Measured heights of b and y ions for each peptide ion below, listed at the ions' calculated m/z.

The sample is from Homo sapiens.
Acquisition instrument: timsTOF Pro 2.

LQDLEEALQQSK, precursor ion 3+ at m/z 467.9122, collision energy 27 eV
357.177	35	b_3
362.203	62	y_3
470.261	8	b_4
490.262	47	y_4
599.304	32	b_5
603.346	100	y_5
674.383	51	y_6
728.346	42	b_6
799.383	31	b_7
803.426	58	y_7
932.468	21	y_8

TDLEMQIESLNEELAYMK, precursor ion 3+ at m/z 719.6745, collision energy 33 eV
278.153	26	y_2
330.166	54	b_3
441.217	23	y_3
442.215	46	y_7++
459.209	47	b_4
499.237	41	y_8++
512.254	71	y_4
590.249	56	b_5
599.295	70	y_10++
625.338	49	y_5
718.308	100	b_6
720.358	50	y_12++
754.380	51	y_6
784.387	32	y_13++
831.392	59	b_7
883.423	61	y_7
960.434	24	b_8
997.466	69	y_8
1047.466	40	b_9
1110.550	28	y_9
1197.582	62	y_10
1326.625	24	y_11
1439.709	41	y_12
1532.678	20	b_13
1567.767	23	y_13

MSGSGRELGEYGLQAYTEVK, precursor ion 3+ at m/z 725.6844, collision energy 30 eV
419.719	65	y_7++
476.271	79	y_4
586.303	46	y_10++
612.769	66	b_12++
639.335	28	y_5
710.372	65	y_6
733.341	100	b_14++
768.859	60	b_15++
838.430	90	y_7
906.960	21	y_16++
951.515	9	y_8
978.987	53	y_18++
1004.447	44	b_10
1008.536	31	y_9
1022.503	9	y_19++
1167.510	31	b_11
1224.531	24	b_12

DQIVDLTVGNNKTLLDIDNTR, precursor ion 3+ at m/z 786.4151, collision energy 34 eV
244.093	44	b_2
357.177	100	b_3
390.210	22	y_3
456.245	28	b_4
505.237	19	y_4
571.272	20	b_5
594.833	20	y_10++
618.321	38	y_5
649.341	27	b_12++
684.356	19	b_6
699.865	27	b_13++
708.876	30	y_12++
733.348	8	y_6
737.386	33	y_13++
756.407	47	b_14++
785.404	20	b_7
786.921	31	y_14++
837.444	16	y_15++
846.432	20	y_7
870.462	31	b_16++
884.472	15	b_8
893.987	19	y_16++
951.500	44	y_17++
959.516	24	y_8
1001.034	35	y_18++
1057.576	61	y_19++
1060.563	16	y_9
1169.580	16	b_11
1416.744	10	y_12

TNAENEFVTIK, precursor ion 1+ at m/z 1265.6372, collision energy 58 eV
361.245	30	y_3
416.178	6	b_4
460.313	97	y_4
530.221	50	b_5
607.381	55	y_5
659.263	66	b_6
736.424	26	y_6
806.332	49	b_7
850.467	93	y_7
905.400	45	b_8
979.509	39	y_8
1006.448	100	b_9
1050.547	33	y_9
1119.532	27	b_10

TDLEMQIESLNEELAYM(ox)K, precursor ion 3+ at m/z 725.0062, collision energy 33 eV
459.209	61	b_4
507.234	82	y_8++
528.249	37	y_4
563.776	85	y_9++
590.249	62	b_5
641.333	23	y_5
718.308	64	b_6
770.375	13	y_6
831.392	43	b_7
899.418	100	y_7
922.426	50	y_15++
960.434	64	b_8
1013.461	48	y_8
1047.466	65	b_9
1126.545	37	y_9
1160.550	80	b_10
1213.577	42	y_10
1583.762	80	y_13

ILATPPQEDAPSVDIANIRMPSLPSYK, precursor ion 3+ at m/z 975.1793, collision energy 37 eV
298.213	52	b_3
399.260	25	b_4
494.261	58	y_4
496.313	40	b_5
745.413	87	y_13++
791.430	77	y_7
850.467	27	b_8
1037.536	63	y_19++
1102.057	56	y_20++
1166.086	25	y_21++
1214.612	56	y_22++
1220.616	26	b_12
1263.139	100	y_23++
1264.165	47	b_24++

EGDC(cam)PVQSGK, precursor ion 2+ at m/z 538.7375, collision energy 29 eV
291.166	8	y_3
419.225	14	y_4
462.129	19	b_4
518.293	14	y_5
559.182	6	b_5
615.346	100	y_6
775.377	11	y_7
786.309	5	b_7
890.404	11	y_8
947.425	5	y_9

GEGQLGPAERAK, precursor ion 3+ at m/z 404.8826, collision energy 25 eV
336.195	19	y_6++
364.706	39	y_7++
421.248	40	y_8++
485.235	10	b_5
485.277	10	y_9++
503.294	21	y_4
513.788	17	y_10++
574.331	100	y_5
578.309	11	y_11++
671.383	26	y_6
710.347	16	b_8
728.405	42	y_7
841.489	39	y_8